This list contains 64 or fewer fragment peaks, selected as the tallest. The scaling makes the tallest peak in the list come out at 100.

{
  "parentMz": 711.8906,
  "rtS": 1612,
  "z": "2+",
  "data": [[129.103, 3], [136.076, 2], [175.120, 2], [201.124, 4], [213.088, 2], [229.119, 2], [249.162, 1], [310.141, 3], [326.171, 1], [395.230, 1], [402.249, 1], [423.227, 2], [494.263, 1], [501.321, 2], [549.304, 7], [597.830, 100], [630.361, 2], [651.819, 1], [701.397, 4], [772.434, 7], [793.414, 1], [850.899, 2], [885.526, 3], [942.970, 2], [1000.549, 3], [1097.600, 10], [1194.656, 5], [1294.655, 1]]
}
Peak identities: y1 (175.120) | a2 (201.124) | internal PD (213.088) | b2 (229.119) | internal PPD (310.141) | b3 (326.171) | a4 (395.230) | y4 (402.249) | b4 (423.227) | internal PPDIA (494.263) | y5 (501.321) | y11^2 (549.304) | y12^2 (597.830) | y6 (630.361) | y7 (701.397) | y8 (772.434) | b8 (793.414) | y9 (885.526) | y10 (1000.549) | y11 (1097.600) | y12 (1194.656)
Likeliest peptide: EVPPDIAAEVGAVR, 99%
Chemical formula: C62H103N17O21 | Monoisotopic mass: 1421.7514 Da | Explained intensity: 94% | Protein: Lactate utilization protein B (DEACI_1100, A0A8S0XVQ3) | Protein positions: 176-189 | Protein's organism: Acididesulfobacillus acetoxydans | Precursor neutral mass: 1421.767 Da

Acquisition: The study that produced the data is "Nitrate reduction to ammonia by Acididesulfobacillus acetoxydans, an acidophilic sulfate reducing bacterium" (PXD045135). Derived from Acididesulfobacillus acetoxydans. Sample details: strain: DSM 29876; material: cells; medium: anoxic basal medium with glycerol and yeast extract; time: mid-exponential phase; treatment: nitrate as electron acceptor (20 mM nitrate). The peptides result from digestion with trypsin. Fragmentation: HCD; instrument: Orbitrap Exploris 480.